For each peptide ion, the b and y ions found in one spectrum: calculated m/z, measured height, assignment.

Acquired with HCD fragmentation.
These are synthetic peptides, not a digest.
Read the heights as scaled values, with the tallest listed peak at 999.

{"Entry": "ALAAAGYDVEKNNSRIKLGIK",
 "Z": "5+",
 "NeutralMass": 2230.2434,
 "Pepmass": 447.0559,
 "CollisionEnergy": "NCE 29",
 "mz_array": [147.113, 185.128, 256.166, 260.197, 317.218, 327.203, 430.302, 455.261, 467.284, 500.307, 514.832, 538.649, 571.854, 593.004, 612.011, 635.690, 635.901, 659.369, 683.048, 700.423, 749.957, 807.470, 889.002, 917.513],
 "intensity_array": [150, 330, 90, 30, 30, 20, 10, 20, 20, 80, 10, 210, 60, 190, 759, 999, 110, 210, 20, 210, 110, 190, 50, 60],
 "ann": ["y1", "b2", "b3", "y2", "y3", "b4", "y4", "b6", "y12^3", "y13^3", "y9^2", "y14^3", "y10^2", "y15^3", "y16^3", "y17^3", "y11^2", "y18^3", "y19^3", "y12^2", "y13^2", "y14^2", "y15^2", "y16^2"]}

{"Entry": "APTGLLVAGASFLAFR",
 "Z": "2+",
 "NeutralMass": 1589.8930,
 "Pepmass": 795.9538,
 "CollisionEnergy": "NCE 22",
 "mz_array": [440.250, 553.334, 652.403, 723.440, 740.409, 760.435, 780.461, 811.446, 868.468, 939.505, 1038.573, 1151.657],
 "intensity_array": [333, 444, 666, 555, 222, 111, 111, 111, 999, 999, 666, 444],
 "ann": ["b5", "b6", "b7", "b8", "y6", "y15^2", "b9", "y7", "y8", "y9", "y10", "y11"]}

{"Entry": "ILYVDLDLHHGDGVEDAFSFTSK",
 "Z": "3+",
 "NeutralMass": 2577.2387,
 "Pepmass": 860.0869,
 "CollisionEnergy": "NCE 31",
 "mz_array": [147.113, 227.175, 234.145, 335.193, 390.239, 482.261, 569.293, 594.283, 604.334, 716.361, 748.836, 774.396, 787.398, 817.366, 832.445, 873.908, 896.431, 902.425, 931.421, 987.963, 1031.468, 1045.477, 1095.011, 1176.543, 1187.558, 1233.085, 1302.585, 1359.606, 1496.665, 1633.724],
 "intensity_array": [190, 999, 240, 250, 270, 190, 280, 120, 40, 140, 130, 30, 230, 230, 50, 180, 40, 110, 160, 270, 170, 519, 390, 639, 250, 140, 50, 300, 260, 50],
 "ann": ["y1", "b2", "y2", "y3", "b3", "y4", "y5", "y11^2", "b5", "y6", "y14^2", "b14^2", "y7", "y15^2", "b7", "y16^2", "b16^2", "y8", "y17^2", "y18^2", "y9", "y19^2", "y20^2", "y21^2", "y11", "y22^2", "y12", "y13", "y14", "y15"]}

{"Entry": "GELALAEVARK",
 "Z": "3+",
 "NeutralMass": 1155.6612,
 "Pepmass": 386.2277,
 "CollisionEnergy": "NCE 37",
 "mz_array": [147.113, 187.071, 237.163, 300.155, 301.685, 303.214, 337.203, 371.193, 374.251, 393.745, 429.264, 473.319, 484.277, 555.314, 602.362, 673.399, 786.483, 857.520],
 "intensity_array": [360, 390, 30, 130, 20, 60, 120, 40, 280, 70, 20, 529, 20, 20, 579, 999, 270, 130],
 "ann": ["y1", "b2", "y4^2", "b3", "y5^2", "y2", "y6^2", "b4", "y3", "y7^2", "y8^2", "y4", "b5", "b6", "y5", "y6", "y7", "y8"]}

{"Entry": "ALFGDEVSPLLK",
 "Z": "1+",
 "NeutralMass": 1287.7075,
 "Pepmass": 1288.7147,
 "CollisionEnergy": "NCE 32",
 "mz_array": [147.113, 185.128, 260.197, 332.197, 373.281, 389.218, 470.334, 504.245, 557.366, 633.288, 656.434, 732.356, 785.477, 819.388, 900.504, 916.441, 957.525, 1029.525, 1104.594, 1142.609],
 "intensity_array": [20, 20, 160, 20, 40, 20, 999, 70, 569, 170, 130, 130, 130, 140, 40, 70, 60, 100, 90, 50],
 "ann": ["y1", "b2", "y2", "b3", "y3", "b4", "y4", "b5", "y5", "b6", "y6", "b7", "y7", "b8", "y8", "b9", "y9", "b10", "y10", "b11"]}

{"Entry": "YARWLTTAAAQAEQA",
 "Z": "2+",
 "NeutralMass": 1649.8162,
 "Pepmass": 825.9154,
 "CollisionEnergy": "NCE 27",
 "mz_array": [218.114, 391.209, 418.193, 517.775, 546.252, 553.293, 617.322, 652.841, 690.372, 717.362, 791.420, 892.468, 963.505, 1034.542, 1105.579, 1233.637, 1304.675, 1433.717],
 "intensity_array": [749, 160, 190, 340, 200, 310, 450, 460, 260, 190, 230, 270, 480, 839, 779, 999, 559, 819],
 "ann": ["y2", "b3", "y4", "b9^2", "y5", "b10^2", "b11^2", "b12^2", "b5", "b13^2", "b6", "b7", "b8", "b9", "b10", "b11", "b12", "b13"]}

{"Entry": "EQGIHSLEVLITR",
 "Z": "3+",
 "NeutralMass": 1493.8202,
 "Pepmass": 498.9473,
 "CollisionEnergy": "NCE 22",
 "mz_array": [175.119, 195.129, 251.671, 258.108, 276.167, 301.205, 326.656, 365.727, 383.198, 389.251, 447.719, 497.254, 502.335, 534.314, 553.796, 590.856, 601.403, 619.367, 683.396, 730.446, 843.530, 894.432, 930.562, 993.500, 1106.584],
 "intensity_array": [40, 50, 340, 60, 280, 190, 10, 30, 20, 999, 80, 50, 859, 90, 20, 30, 350, 549, 20, 140, 20, 80, 30, 60, 10],
 "ann": ["y1", "y3^2", "y4^2", "b2", "y2", "y5^2", "b6^2", "y6^2", "b7^2", "y3", "b8^2", "b9^2", "y4", "y9^2", "b10^2", "y10^2", "y5", "y11^2", "y12^2", "y6", "y7", "b8", "y8", "b9", "b10"]}

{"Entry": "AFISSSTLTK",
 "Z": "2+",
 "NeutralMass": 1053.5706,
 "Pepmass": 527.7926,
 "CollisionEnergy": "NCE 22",
 "mz_array": [147.113, 219.113, 248.160, 332.197, 418.740, 419.229, 462.292, 492.274, 549.324, 636.356, 723.388, 836.472],
 "intensity_array": [20, 869, 30, 260, 330, 160, 20, 90, 60, 210, 999, 899],
 "ann": ["y1", "b2", "y2", "b3", "y8^2", "b4", "y4", "y9^2", "y5", "y6", "y7", "y8"]}

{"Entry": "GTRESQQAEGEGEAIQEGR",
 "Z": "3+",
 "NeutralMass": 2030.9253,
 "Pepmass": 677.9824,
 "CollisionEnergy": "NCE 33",
 "mz_array": [159.076, 175.119, 232.140, 315.178, 330.159, 361.183, 394.188, 429.707, 444.220, 489.242, 494.228, 531.252, 602.326, 615.771, 659.311, 673.363, 680.292, 787.369, 802.405, 858.406, 859.427, 987.449, 988.469, 1044.470, 1045.491, 1173.513, 1174.533, 1230.535, 1245.571, 1359.577, 1430.614],
 "intensity_array": [80, 100, 250, 50, 120, 170, 110, 70, 40, 529, 40, 90, 400, 30, 350, 689, 40, 320, 220, 310, 999, 330, 290, 150, 819, 130, 340, 50, 100, 50, 50],
 "ann": ["b2", "y1", "y2", "b3", "b6^2", "y3", "b7^2", "b8^2", "b4", "y4", "b9^2", "b5", "y5", "b12^2", "b6", "y6", "b13^2", "b7", "y7", "b8", "y8", "b9", "y9", "b10", "y10", "b11", "y11", "b12", "y12", "b13", "b14"]}

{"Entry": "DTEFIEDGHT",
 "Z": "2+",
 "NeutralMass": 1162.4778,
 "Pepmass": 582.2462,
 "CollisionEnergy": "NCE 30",
 "mz_array": [120.066, 217.082, 257.124, 314.146, 336.153, 346.124, 409.688, 429.173, 493.193, 558.215, 606.277, 671.299, 818.368, 947.411],
 "intensity_array": [140, 529, 220, 250, 90, 599, 20, 420, 240, 889, 20, 999, 859, 330],
 "ann": ["y1", "b2", "y2", "y3", "y6^2", "b3", "y7^2", "y4", "b4", "y5", "b5", "y6", "y7", "y8"]}